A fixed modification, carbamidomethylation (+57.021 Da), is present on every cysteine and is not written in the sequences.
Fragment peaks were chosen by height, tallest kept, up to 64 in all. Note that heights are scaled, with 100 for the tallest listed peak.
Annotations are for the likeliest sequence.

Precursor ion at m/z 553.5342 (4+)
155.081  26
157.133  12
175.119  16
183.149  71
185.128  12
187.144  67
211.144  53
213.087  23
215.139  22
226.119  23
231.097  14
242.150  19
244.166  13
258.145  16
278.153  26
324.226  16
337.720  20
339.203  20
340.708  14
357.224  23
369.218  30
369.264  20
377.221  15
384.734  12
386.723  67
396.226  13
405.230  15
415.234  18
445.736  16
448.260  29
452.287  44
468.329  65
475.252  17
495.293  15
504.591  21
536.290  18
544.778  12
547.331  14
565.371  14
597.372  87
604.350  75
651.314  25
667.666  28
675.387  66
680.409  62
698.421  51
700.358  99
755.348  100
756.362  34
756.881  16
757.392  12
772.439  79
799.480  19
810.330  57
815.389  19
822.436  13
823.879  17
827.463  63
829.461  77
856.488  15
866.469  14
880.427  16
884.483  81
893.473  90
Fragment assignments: 183.149: a2; 211.144: b2; 258.145: y2-H2O; 324.226: b3; 452.287: b4; 475.252: y4; 504.591: b13(3+); 565.371: b5; 667.666: y17(3+); 700.358: y6; 755.348: y13(2+); 799.480: b7; 815.389: y7; 823.879: y14(2+); 880.427: y15(2+)
Proposed sequence: [Delta:H(2)C(2)]-LALQLHPDRNPDDPQAQEK
Confidence: medium
Neutral mass: 2210.108 Da

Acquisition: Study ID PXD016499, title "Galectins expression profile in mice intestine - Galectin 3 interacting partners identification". The sample under study is from Mus musculus. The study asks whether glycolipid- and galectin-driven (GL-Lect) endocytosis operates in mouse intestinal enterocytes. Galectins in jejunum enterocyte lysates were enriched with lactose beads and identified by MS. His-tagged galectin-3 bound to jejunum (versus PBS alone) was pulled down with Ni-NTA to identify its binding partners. The sample: strain: C57BL/6; material: jejunum enterocytes. The digestion used trypsin. Acquired with HCD fragmentation.